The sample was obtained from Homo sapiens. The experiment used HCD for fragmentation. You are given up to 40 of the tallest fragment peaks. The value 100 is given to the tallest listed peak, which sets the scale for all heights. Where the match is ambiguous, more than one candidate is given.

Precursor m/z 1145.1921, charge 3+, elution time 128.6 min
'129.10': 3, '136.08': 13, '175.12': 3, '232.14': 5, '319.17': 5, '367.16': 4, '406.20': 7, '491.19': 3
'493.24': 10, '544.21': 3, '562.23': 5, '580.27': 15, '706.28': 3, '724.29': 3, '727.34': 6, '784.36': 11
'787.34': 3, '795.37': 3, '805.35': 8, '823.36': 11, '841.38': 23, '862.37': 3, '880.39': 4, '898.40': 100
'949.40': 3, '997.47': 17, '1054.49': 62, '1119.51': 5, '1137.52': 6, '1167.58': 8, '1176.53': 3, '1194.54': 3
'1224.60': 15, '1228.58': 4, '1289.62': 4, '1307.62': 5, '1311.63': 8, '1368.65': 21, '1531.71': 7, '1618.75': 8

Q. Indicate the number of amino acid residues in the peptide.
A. 40 residues long.

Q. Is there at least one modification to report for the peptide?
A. No, nothing to report.

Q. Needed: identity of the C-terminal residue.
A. Arginine [R].

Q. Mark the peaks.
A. y1 (175.12), y2 (232.14), y3 (319.17), y4 (406.20), y5 (493.24), y6 (580.27), y7 (727.34), y8 (784.36), y9 (841.38), y10 (898.40), y11 (997.47), y12 (1054.49), y13 (1167.58), y14 (1224.60), y15 (1311.63), y16 (1368.65), y17 (1531.71), y18 (1618.75), b9 (724.29), b10 (823.36), b11 (880.39), b14 (1137.52), b15 (1194.54), b16 (1307.62), b6-H2O (491.19), b7-H2O (562.23), b9-H2O (706.28), b10-H2O (805.35), b11-H2O (862.37), b12-H2O (949.40), b14-H2O (1119.51), b15-H2O (1176.53), b16-H2O (1289.62), a10 (795.37), Imm-Y (136.08)

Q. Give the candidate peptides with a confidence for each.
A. SSGYGGASGVGSGLGLGGGSSYSYGSGLGVGGGFSSSSGR (prob. 99%)

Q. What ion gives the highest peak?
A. The signal at m/z 898.40 corresponds to y10, namely the last 10 residues (GGGFSSSSGR), charge 1+.